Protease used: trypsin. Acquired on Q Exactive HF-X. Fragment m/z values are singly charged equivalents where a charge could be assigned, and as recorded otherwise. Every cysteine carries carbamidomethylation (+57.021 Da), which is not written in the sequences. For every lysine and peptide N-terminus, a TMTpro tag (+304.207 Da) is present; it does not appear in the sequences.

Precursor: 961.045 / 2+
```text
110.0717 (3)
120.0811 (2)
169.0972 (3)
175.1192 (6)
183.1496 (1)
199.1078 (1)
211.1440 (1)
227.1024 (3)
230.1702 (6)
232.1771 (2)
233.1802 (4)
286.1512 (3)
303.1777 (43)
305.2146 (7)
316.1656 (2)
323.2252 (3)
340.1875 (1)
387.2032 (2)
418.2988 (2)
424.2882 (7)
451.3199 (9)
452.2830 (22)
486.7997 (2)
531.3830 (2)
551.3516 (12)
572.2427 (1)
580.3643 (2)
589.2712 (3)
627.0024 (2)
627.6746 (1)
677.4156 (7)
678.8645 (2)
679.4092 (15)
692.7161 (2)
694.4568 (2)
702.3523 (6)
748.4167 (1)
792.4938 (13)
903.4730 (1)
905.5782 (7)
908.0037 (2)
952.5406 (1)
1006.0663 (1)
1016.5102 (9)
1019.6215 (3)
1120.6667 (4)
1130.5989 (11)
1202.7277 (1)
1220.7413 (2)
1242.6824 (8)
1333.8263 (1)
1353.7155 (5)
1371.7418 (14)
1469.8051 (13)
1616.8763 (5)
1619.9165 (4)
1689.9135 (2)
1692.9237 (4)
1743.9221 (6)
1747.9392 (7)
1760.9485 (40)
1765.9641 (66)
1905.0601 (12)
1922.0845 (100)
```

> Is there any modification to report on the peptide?
The answer is no.

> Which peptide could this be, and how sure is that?
FVQLINTVLNGDQR (99%)

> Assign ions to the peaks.
- 120.0811: immonium F
- 175.1192: y1
- 286.1512: y2-17
- 303.1777: y2
- 305.2146: intact tag
- 424.2882: a1
- 452.2830: b1
- 551.3516: b2
- 572.2427: y5-17
- 589.2712: y5
- 679.4092: b3
- 702.3523: y6
- 792.4938: b4
- 905.5782: b5
- 952.5406: prec-17^2
- 1016.5102: y9
- 1019.6215: b6
- 1120.6667: b7
- 1242.6824: y11
- 1353.7155: y12-17
- 1469.8051: y13

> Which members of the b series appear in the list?
b1, b2, b3, b4, b5, b6 and b7.

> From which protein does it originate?
Cullin-2 (CUL2, A0A9F5MX07), residues 368 to 381.

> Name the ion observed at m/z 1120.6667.
m/z 1120.6667, ion b7, the first 7 residues (FVQLINT), charge 1+.